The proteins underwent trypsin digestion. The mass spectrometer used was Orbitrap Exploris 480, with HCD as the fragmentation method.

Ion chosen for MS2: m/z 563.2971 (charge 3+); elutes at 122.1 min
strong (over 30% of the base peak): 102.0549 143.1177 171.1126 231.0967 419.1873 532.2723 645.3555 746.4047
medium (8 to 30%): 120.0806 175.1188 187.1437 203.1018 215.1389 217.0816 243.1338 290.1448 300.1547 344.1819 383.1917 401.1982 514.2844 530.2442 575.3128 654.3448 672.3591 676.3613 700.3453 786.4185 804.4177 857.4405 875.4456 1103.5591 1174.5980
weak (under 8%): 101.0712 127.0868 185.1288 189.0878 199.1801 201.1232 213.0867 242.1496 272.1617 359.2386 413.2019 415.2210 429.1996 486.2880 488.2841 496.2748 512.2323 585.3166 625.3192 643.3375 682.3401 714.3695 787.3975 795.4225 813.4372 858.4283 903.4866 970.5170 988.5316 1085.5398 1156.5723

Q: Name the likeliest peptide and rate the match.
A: AVTELADLETLLEDR
Estimated confidence: very strong

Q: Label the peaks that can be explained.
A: {"102.0549": "E immonium", "143.1177": "a2", "171.1126": "b2", "175.1188": "y1", "185.1288": "LA internal", "187.1437": "TL-CO internal", "201.1232": "VT internal", "203.1018": "TE-CO internal", "213.0867": "TE-H2O internal", "215.1389": "TL internal", "231.0967": "TE internal", "243.1338": "EL internal", "272.1617": "b3", "290.1448": "y2", "300.1547": "LAD internal", "344.1819": "TEL internal", "383.1917": "b4-H2O", "401.1982": "b4", "415.2210": "TELA internal", "419.1873": "y3", "429.1996": "ELAD internal", "486.2880": "a5", "496.2748": "b5-H2O", "514.2844": "b5", "532.2723": "y4", "585.3166": "b6", "645.3555": "y5", "682.3401": "b7-H2O", "700.3453": "b7", "746.4047": "y6", "795.4225": "b8-H2O", "813.4372": "b8", "857.4405": "y7-H2O", "858.4283": "y7-NH3", "875.4456": "y7", "970.5170": "y8-H2O", "988.5316": "y8", "1085.5398": "y9-H2O", "1103.5591": "y9", "1156.5723": "y10-H2O", "1174.5980": "y10"}
Probable co-eluting peptide: TDTLLGALVQTSEALR (3+), giving b2 217.0816, y3 359.2386, y4 488.2841, y5 575.3128, b7 672.3591, y6 676.3613, y7 804.4177, y8 903.4866